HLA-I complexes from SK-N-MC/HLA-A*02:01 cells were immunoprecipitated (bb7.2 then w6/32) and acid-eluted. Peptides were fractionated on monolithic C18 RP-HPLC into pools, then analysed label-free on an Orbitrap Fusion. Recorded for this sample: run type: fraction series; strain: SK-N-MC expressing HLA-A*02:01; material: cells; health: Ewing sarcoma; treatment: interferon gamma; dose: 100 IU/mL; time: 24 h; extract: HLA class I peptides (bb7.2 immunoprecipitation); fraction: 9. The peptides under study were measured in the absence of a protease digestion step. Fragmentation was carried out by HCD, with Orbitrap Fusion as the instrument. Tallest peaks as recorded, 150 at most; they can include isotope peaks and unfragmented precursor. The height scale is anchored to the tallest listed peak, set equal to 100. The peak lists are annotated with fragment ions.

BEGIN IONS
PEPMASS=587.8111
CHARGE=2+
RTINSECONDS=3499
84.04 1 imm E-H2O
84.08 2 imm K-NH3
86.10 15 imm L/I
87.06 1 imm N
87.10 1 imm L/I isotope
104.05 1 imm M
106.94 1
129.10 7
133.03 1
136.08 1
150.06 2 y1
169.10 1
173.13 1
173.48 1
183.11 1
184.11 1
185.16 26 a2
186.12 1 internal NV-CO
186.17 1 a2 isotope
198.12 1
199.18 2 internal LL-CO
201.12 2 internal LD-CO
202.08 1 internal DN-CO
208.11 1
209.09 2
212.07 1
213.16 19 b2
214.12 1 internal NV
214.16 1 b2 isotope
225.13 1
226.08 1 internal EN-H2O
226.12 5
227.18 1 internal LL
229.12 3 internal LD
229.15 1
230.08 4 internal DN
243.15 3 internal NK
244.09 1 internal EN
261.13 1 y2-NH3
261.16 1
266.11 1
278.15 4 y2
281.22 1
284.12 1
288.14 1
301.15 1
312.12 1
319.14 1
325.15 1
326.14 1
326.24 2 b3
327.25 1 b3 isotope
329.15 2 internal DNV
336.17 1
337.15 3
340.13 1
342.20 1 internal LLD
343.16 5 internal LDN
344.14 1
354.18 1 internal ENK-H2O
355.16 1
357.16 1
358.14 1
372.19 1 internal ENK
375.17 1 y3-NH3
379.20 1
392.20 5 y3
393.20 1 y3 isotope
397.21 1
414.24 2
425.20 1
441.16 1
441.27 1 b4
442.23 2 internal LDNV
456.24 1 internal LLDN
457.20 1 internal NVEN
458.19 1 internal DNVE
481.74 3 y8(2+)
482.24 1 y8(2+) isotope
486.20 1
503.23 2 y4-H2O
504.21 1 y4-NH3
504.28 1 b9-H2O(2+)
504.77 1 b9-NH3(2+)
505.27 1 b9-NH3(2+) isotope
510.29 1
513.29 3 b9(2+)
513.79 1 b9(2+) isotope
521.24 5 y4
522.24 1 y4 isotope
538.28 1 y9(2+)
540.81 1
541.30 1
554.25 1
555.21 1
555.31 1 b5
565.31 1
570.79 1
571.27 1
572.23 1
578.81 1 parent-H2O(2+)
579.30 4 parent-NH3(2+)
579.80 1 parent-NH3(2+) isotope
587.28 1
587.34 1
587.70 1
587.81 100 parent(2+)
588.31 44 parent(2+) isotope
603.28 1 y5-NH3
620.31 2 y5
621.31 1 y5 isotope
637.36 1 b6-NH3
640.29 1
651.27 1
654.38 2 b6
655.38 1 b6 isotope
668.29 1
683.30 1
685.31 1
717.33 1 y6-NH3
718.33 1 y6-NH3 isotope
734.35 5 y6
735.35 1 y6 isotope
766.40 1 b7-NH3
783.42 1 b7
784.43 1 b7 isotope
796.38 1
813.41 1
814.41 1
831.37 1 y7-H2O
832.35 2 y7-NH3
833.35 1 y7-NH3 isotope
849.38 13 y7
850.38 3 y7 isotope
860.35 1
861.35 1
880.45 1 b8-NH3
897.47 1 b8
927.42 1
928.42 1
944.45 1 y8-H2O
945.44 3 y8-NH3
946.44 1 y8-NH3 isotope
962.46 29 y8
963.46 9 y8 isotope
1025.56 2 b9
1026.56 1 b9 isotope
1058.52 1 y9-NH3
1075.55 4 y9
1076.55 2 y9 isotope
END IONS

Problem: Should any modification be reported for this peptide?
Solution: The answer is no.

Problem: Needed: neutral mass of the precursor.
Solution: 1173.608 Da, obtained as 2 × (m/z − 1.00728).

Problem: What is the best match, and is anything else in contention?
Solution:
1. VLLDNVENKM	99%

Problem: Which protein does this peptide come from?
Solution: Ubiquitin carboxyl-terminal hydrolase 7 (USP7, Q93009), residues 302 to 311.

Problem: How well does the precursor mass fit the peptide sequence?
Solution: m/z (calc) = 587.8105; error = +1.1 ppm.